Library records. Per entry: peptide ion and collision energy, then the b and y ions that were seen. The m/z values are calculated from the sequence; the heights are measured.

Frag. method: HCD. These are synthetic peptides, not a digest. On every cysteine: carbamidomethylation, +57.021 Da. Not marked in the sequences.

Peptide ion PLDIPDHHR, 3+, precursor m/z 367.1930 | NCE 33
156.593 ... 2 <y2++>
175.119 ... 65 <y1>
211.144 ... 10 <b2>
225.122 ... 30 <y3++>
282.635 ... 5 <y4++>
312.178 ... 42 <y2>
326.171 ... 44 <b3>
331.162 ... 41 <y5++>
387.704 ... 2 <y6++>
439.255 ... 5 <b4>
449.237 ... 100 <y3>
564.264 ... 32 <y4>
661.316 ... 96 <y5>
774.401 ... 8 <y6>
889.427 ... 7 <y7>

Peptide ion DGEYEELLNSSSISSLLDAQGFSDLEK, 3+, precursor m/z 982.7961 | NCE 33
147.113 ... 57 <y1>
173.056 ... 49 <b2>
276.155 ... 24 <y2>
302.098 ... 47 <b3>
389.239 ... 29 <y3>
504.266 ... 17 <y4>
591.298 ... 25 <y5>
723.247 ... 27 <b6>
738.367 ... 16 <y6>
795.388 ... 86 <y7>
836.331 ... 50 <b7>
949.415 ... 32 <b8>
994.484 ... 59 <y9>
1109.511 ... 100 <y10>
1222.595 ... 79 <y11>
1422.711 ... 21 <y13>
1509.743 ... 31 <y14>

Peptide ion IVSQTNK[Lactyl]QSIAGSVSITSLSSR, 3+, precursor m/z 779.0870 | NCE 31
175.119 ... 21 <y1>
213.160 ... 32 <b2>
262.151 ... 14 <y2>
349.183 ... 14 <y3>
382.219 ... 3 <y7++>
422.232 ... 17 <b7++>
428.250 ... 9 <b4>
462.267 ... 11 <y4>
486.261 ... 7 <b8++>
529.298 ... 13 <b5>
529.777 ... 17 <b9++>
549.299 ... 27 <y5>
586.320 ... 5 <b10++>
621.838 ... 3 <b11++>
639.357 ... 2 <y13++>
643.341 ... 2 <b6>
650.347 ... 71 <y6>
650.349 ... 71 <b12++>
763.431 ... 35 <y7>
786.915 ... 1 <b15++>
843.457 ... 10 <b7>
850.463 ... 100 <y8>
949.531 ... 9 <y9>
954.505 ... 1 <y18++>
971.516 ... 7 <b8>
1018.535 ... 1 <y19++>
1036.563 ... 12 <y10>
1037.555 ... 4 <b20++>
1058.548 ... 20 <b9>
1093.585 ... 46 <y11>
1164.622 ... 27 <y12>
1171.632 ... 1 <b10>
1242.669 ... 4 <b11>
1364.738 ... 1 <y14>
1692.913 ... 1 <y16>

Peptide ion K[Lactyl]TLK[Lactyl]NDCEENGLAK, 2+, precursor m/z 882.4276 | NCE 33
147.113 ... 52 <y1>
218.150 ... 43 <y2>
302.171 ... 100 <b2>
331.234 ... 12 <y3>
388.255 ... 34 <y4>
415.255 ... 82 <b3>
502.298 ... 54 <y5>
615.371 ... 17 <b4>
631.341 ... 30 <y6>
760.384 ... 13 <y7>

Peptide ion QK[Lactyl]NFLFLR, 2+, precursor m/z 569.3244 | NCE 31
175.119 ... 57 <y1>
288.203 ... 30 <y2>
329.182 ... 14 <b2>
348.216 ... 1 <y5++>
435.271 ... 61 <y3>
443.225 ... 5 <b3>
505.295 ... 2 <y7++>
548.355 ... 51 <y4>
590.293 ... 2 <b4>
695.424 ... 43 <y5>
703.377 ... 1 <b5>
809.467 ... 100 <y6>
850.446 ... 1 <b6>
963.530 ... 1 <b7>
1009.583 ... 12 <y7>